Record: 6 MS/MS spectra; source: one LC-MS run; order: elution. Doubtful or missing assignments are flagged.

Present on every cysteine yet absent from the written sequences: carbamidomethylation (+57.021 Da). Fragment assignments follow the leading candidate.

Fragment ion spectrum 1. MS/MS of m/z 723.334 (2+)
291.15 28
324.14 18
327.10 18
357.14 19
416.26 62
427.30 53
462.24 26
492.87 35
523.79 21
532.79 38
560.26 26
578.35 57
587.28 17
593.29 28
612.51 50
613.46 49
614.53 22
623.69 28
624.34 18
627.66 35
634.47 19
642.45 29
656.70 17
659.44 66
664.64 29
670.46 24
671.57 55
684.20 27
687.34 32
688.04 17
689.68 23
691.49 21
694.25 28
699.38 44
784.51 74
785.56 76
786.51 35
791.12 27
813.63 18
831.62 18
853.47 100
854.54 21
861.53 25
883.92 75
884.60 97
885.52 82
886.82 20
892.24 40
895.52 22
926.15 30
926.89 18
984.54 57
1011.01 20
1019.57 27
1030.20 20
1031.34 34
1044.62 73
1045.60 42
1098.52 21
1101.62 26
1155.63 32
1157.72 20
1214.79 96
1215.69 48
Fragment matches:
b_2+ 291.15
y_4+ 416.26
y_8++ 427.30
b_4+ 462.24
y_9++ 492.87
y_11++ 578.35
b_5+ 593.29
y_6+ 659.44
y_8+ 853.47
y_8+ 13C 854.54
y_9+ 984.54
y_10+ 1098.52
b_10+ 1101.62
y_11+ 1155.63
Shortlist:
1) (fo)-YVGNMHGNEALGR (good, 85%)
2) anything else (speculative, 15%)
Molecular formula: C60H92N20O20S; Protein match: Carboxypeptidase N catalytic chain (CPN1, P15169); Position in protein: 81-93; Order not shown by the fragments: Y1-V2, H6-G7, N8-E9, L11-R13

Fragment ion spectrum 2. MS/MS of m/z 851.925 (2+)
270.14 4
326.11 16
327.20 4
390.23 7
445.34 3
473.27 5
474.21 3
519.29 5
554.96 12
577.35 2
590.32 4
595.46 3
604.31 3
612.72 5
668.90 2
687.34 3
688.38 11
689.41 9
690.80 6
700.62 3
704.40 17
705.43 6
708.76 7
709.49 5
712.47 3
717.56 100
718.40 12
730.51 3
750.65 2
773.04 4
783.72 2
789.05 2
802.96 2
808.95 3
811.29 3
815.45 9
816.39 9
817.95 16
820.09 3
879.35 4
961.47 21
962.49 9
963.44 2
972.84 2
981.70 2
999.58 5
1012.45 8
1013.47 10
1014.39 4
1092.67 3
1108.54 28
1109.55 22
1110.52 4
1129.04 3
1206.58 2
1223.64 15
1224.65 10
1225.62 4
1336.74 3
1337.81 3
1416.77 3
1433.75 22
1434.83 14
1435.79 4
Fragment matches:
b_2+ 270.14
y_3+ 390.23
y_4+ 519.29
y_9++ 554.96
b_5-H2O+ 577.35
y_5+ 590.32
b_5+ 595.46
y_11++ 668.90
y_6-NH3+ 687.34
y_6+ 704.40
y_6+ 13C 705.43
y_12++ 717.56
y_7-H2O+ 815.45
y_8+ 961.47
y_8+ 13C 962.49
b_8+ 999.58
y_9+ 1108.54
y_9+ 13C 1109.55
y_10-NH3+ 1206.58
y_10+ 1223.64
y_10+ 13C 1224.65
y_11+ 1336.74
y_11+ 13C 1337.81
y_12-NH3+ 1416.77
y_12+ 1433.75
y_12+ 13C 1434.83
Shortlist:
1) (fo)-LQPLDFKENAEQSR (fair, 80%)
2) anything else (speculative, 20%)

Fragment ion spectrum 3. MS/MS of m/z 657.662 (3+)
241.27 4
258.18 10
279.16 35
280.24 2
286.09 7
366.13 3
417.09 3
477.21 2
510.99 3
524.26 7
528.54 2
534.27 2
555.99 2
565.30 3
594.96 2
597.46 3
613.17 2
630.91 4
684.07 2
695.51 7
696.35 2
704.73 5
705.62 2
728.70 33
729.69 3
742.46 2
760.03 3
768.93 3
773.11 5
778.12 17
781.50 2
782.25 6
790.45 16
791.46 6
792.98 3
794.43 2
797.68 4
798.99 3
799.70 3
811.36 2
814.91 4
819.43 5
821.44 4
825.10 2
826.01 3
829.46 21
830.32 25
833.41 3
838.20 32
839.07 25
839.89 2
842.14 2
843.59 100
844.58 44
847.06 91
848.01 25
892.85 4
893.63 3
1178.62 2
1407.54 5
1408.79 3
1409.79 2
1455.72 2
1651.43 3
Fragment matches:
a_2+ 258.18
y_2+ 279.16
b_2+ 286.09
b_3+ 417.09
b_5+ 613.17
y_12++ 728.70
b_6-H2O+ 742.46
y_13-H2O++ 768.93
y_13++ 778.12
b_13-H2O++ 781.50
b_13++ 790.45
b_14-H2O++ 838.20
y_14++ 843.59
b_14++ 847.06
y_15++ 892.85
y_12+ 1455.72
Shortlist:
1) WVMVPM(ox)MSLHHLTIPY (tentative, 60%)
2) WVMVPMM(ox)SLHHLTIPY (speculative, 30%)
Protein match: Alpha-1-antichymotrypsin (SERPINA3, P01011); Position in protein: 238-253

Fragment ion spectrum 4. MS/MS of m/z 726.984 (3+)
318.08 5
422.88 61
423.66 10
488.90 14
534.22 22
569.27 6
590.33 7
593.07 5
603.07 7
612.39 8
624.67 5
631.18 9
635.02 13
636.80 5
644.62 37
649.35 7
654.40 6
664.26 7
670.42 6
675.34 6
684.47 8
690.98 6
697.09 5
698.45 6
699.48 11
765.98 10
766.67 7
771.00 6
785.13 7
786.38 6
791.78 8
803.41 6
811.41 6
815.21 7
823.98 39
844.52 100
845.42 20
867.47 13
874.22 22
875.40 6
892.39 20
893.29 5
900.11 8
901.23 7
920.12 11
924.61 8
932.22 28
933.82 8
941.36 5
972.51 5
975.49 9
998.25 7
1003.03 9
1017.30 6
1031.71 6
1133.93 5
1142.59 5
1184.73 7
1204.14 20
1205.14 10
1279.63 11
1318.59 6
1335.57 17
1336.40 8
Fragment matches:
b_2+ 318.08
y_7++ 422.88
b_4+ 534.22
b_5-H2O+ 631.18
y_11++ 644.62
b_5+ 649.35
y_13++ 765.98
y_7+ 844.52
y_7+ 13C 845.42
y_15++ 874.22
b_7+ 892.39
b_7+ 13C 893.29
b_8-H2O+ 975.49
b_11+ 1335.57
b_11+ 13C 1336.40
Shortlist:
1) (fo)-ECDTDGWTNDIPICEVVK (tentative, 40%)
2) anything else (tentative, 60%)

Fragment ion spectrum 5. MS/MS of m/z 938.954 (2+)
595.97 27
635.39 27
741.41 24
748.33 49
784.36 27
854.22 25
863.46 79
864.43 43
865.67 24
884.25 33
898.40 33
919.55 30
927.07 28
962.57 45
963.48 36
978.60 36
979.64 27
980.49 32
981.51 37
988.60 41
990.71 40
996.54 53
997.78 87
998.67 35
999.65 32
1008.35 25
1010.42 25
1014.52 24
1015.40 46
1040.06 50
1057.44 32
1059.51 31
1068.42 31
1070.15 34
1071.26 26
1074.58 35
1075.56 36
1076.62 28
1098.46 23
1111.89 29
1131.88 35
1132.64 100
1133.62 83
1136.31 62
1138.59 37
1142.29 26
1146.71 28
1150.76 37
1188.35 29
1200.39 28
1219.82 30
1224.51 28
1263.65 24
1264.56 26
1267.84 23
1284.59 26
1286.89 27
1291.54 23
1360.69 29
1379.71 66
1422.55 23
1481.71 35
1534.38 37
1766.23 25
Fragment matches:
y_5+ 635.39
y_6+ 748.33
b_7-H2O+ 784.36
y_7+ 863.46
y_7+ 13C 864.43
y_8+ 962.57
b_9-H2O+ 996.54
b_9+ 1014.52
y_9+ 1075.56
y_9+ 13C 1076.62
y_10+ 1132.64
y_10+ 13C 1133.62
y_11+ 1263.65
y_12-H2O+ 1360.69
Shortlist:
1) EQLQDMGLVDLFS(fo)PEK (speculative, 35%)
2) anything else (fair, 65%)

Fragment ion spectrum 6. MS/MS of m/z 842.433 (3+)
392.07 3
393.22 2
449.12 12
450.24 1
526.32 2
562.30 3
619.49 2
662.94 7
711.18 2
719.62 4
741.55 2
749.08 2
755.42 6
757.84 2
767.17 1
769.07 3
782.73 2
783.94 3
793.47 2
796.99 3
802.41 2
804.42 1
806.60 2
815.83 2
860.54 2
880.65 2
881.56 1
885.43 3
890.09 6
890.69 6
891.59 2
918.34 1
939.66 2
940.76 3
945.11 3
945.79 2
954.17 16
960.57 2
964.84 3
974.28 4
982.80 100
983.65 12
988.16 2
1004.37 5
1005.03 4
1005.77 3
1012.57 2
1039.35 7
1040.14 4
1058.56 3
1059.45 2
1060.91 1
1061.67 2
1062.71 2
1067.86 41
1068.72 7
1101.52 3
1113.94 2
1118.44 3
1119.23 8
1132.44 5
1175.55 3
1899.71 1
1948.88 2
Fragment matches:
b_3+ 392.07
b_4+ 449.12
b_4+ 13C 450.24
b_5+ 562.30
b_6+ 619.49
y_11++ 662.94
y_12++ 719.62
y_13++ 769.07
b_8+ 860.54
y_15++ 890.09
y_16-H2O++ 945.11
y_16++ 954.17
y_17++ 982.80
y_18++ 1039.35
y_19-H2O++ 1058.56
y_19++ 1067.86
Shortlist:
1) (fo)-SFEGLGQLEVLTLDHNQLQEVK (good, 85%)
2) anything else (speculative, 15%)
Molecular formula: C111H177N29O38; Protein match: Insulin-like growth factor-binding protein complex acid labile subunit (IGFALS, P35858); Position in protein: 333-354; Order not shown by the fragments: S1-E3, T12-K22

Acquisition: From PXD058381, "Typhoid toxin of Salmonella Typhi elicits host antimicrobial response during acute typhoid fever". Source species: Homo sapiens. Recorded for this sample: material: blood plasma, immunodepleted of 14 abundant proteins. The protein sample was treated with trypsin for digestion. How were the spectra acquired? On LTQ Orbitrap Elite, using CID. Fragment masses are of low resolution, good to about 0.5 m/z.